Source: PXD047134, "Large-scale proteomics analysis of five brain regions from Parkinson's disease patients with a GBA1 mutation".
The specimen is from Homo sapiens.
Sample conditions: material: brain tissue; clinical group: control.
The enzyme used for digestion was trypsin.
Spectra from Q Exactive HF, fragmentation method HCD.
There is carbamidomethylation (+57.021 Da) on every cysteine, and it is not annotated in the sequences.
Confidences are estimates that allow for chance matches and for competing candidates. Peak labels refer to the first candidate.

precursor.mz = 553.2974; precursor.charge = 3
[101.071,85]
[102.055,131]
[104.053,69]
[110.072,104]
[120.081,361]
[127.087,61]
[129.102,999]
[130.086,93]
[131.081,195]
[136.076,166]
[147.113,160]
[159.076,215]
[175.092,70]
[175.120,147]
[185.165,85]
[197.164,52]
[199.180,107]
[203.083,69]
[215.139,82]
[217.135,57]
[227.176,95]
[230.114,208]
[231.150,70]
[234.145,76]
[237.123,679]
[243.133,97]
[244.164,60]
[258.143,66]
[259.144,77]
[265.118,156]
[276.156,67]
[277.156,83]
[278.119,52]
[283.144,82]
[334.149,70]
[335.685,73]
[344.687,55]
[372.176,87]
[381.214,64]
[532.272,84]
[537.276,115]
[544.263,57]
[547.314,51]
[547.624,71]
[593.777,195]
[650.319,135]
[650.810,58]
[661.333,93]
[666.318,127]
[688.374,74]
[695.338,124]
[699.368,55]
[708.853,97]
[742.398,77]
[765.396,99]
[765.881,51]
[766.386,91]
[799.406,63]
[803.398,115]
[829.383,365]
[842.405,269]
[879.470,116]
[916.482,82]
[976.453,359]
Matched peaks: 147.113 -> y1 +K | 688.374 -> y5 | 344.687 -> y5 2+ | 803.398 -> y6 +D | 916.482 -> y7 +L | 708.853 -> y11 2+ | 765.396 -> y12 2+ +L | 742.398 -> b6 | 129.102 -> y1-H2O | 130.086 -> y1-NH3 | 335.685 -> y5-H2O 2+ | 547.624 -> parent-NH3 3+ | 101.071 -> imm(Q) | 102.055 -> imm(E)
Best candidate: KLEELELDEQQRK
ID confidence: very likely, 90%
Modified residues: none; Monoisotopic mass: 1656.8683 Da; Backbone bonds with an ion: 6 of 12; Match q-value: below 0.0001; Organism: Homo sapiens; Precursor neutral mass: 1656.870 Da; Order not fixed by the main ion series: E3-E6, E9-R12